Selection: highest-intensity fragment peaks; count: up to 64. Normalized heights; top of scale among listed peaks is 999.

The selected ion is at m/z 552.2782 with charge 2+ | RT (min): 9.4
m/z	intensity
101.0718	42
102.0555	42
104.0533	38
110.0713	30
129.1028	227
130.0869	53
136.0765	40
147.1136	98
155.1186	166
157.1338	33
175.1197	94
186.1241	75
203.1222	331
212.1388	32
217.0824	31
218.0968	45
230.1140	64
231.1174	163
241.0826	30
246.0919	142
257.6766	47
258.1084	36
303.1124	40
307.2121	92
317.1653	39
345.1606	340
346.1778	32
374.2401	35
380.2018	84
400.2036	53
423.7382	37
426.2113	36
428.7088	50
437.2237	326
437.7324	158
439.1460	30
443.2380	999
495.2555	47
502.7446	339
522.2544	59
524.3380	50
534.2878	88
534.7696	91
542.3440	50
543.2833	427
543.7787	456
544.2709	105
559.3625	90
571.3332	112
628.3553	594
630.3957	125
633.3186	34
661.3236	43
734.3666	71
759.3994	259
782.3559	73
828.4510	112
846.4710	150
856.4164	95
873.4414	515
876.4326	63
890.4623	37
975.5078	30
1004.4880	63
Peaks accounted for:
y1 +R: 175.1197
y5: 443.2380
y6 +K: 571.3332
y7 +G: 628.3553
y8 +M: 759.3994
y8^2: 380.2018
y9 +N: 873.4414
y9^2: 437.2237
y10 +M: 1004.4880
y10^2: 502.7446
b2 +VM: 231.1174
b3 +N: 345.1606
b6 +MGK: 661.3236
y5-NH3: 426.2113
y9-NH3: 856.4164
y9-NH3^2: 428.7088
a2: 203.1222
a3: 317.1653
GK internal: 186.1241
MN-CO internal: 218.0968
MN internal: 246.0919
NMG internal: 303.1124
immonium M: 104.0533
Call: VMNMGKPGGGR [very high]
Chemical formula: C44H78N16O13S2 | Error: +3.9 ppm | Explained intensity: 57% | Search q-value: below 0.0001 | Species: Nitratidesulfovibrio vulgaris | Observed mass: 1102.542 Da

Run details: Organisms in this study: Nitratidesulfovibrio vulgaris str. Hildenborough and Methanococcus maripaludis S2. Sample conditions: material: whole cells; medium: CCMA medium, anaerobic, 37 °C; time: stationary phase. Proteolytic enzyme: trypsin. Mass spectrometer: Orbitrap Exploris 480. Fragmentation method: HCD.